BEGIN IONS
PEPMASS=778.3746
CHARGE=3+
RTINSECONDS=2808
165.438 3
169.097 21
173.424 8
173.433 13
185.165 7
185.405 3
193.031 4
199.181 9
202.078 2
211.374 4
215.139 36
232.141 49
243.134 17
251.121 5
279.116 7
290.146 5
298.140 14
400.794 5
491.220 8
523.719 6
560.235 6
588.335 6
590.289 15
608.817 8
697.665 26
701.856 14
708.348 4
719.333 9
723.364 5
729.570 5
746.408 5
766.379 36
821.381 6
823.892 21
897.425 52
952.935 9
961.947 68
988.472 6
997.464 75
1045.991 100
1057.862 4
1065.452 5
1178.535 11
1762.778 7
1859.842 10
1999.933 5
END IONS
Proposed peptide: LEPAEFDEWIREVEVGSDGR (very high, 99%)
Modifications: none | Elemental formula: C102H153N27O36 | Monoisotopic mass: 2332.0972 Da | Explained intensity: 78% | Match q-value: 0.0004 | Protein: EF-hand domain-containing protein (BVRB_3g055710, A0A0J8CV90) | Residues: 115-134 | Organism: Beta vulgaris | Precursor neutral mass: 2332.102 Da
Marked peaks: 1045.99 y18++; 997.46 y17++; 961.95 y16++; 897.43 y15++; 232.14 y2; 766.38 y13++; 215.14 a2; 697.67 y18+++; 169.10 int(PA); 823.89 y14++; 243.13 b2; 590.29 y6; 298.14 int(EPA); 701.86 y12++; 719.33 y7; 952.94 y16-H2O++; 491.22 y5; 608.82 y11++; 560.24 int(PAEFD)

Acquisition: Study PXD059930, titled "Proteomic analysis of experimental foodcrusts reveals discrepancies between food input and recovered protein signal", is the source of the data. Digestion of the proteins employed trypsin. Peptides were fragmented with HCD and the spectra were recorded on Orbitrap Fusion.